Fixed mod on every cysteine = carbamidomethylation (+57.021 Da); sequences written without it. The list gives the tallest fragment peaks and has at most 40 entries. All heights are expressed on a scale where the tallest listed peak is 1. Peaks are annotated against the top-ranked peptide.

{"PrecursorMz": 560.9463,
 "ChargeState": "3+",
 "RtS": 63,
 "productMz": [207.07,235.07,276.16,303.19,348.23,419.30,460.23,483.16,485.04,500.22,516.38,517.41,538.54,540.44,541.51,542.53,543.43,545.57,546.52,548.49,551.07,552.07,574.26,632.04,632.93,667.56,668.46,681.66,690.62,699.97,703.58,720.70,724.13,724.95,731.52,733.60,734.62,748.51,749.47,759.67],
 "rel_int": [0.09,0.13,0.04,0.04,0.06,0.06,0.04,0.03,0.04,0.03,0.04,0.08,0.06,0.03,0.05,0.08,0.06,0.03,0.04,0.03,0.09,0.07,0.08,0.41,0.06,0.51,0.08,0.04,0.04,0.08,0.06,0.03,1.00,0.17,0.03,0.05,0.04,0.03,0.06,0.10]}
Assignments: 207.07 is a2; 235.07 is b2; 276.16 is y2; 348.23 is b3; 419.30 is b4; 516.38 is b5; 632.04 is y10 2+; 667.56 is y11 2+; 703.58 is b12 2+; 724.13 is y12 2+; 759.67 is y13 2+
What it could be:
  YAIAPSFTWRPDEK, probability 90%
Modifications: none | Calculated mass: 1679.8308 Da | Precursor mass error: -8.1 ppm | Intensity explained: 61% | Bonds covered: 6 of 13 | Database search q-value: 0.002 | Precursor neutral mass: 1679.817 Da

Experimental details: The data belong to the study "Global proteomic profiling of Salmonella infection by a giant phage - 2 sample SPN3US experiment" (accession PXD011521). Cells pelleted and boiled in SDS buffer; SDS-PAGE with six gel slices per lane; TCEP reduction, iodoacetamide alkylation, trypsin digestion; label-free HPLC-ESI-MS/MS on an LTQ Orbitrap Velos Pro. Enzyme used for proteolysis: trypsin. Instrument for these spectra: LTQ Orbitrap Velos. Expect fragment mass errors of up to 0.5 m/z.